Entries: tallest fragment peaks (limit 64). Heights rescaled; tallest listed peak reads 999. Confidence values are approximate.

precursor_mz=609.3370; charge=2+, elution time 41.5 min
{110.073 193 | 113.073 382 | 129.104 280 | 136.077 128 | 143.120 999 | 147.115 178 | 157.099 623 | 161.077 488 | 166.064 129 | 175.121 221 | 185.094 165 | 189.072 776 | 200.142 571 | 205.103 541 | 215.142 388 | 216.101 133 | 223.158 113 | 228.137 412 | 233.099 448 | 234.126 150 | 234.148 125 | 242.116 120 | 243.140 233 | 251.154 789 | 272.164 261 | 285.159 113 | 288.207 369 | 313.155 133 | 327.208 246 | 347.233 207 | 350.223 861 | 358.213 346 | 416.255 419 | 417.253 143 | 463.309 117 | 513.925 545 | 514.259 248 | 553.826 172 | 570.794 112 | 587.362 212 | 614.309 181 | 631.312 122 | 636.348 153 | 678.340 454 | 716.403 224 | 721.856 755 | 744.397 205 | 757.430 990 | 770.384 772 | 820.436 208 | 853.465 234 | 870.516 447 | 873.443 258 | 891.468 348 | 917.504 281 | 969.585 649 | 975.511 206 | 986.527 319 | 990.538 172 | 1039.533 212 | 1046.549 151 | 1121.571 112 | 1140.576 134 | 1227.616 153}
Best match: NLVAGEAFPATK
Est. probability: 0.90
Molecular formula: C55H88N14O17; Precursor error: +11.7 ppm; Share of listed intensity explained: 14%; Bond coverage: 5 of 11; From protein: Uncharacterized protein (CKN69_00665, A0A5F0N6A1); Location: 41-52; Order not shown by the fragments: N1-L2, G5-F8, P9-T11
Fragment ions:
200.142  a2
416.255  y4
228.137  b2
891.468  y9
129.104  y1-18
327.208  b3
820.436  y8
147.115  y1
990.538  y10
Likely co-fragmented peptide: GMVPSGASTGEHEAVELR [z=3] - y1 175.121, b2 189.072, y2 288.207, y3 417.253, y5 587.362, y6 716.403, y7 853.465, y9 1039.533, y10 1140.576, y11 1227.616

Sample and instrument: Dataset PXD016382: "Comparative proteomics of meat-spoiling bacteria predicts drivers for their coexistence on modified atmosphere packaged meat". The sample: material: bacterial cells; medium: meat simulation medium; time: exponential growth phase. Enzymatic digestion was performed using trypsin. Instrument used: Q Exactive HF-X. Fragmentation used: HCD.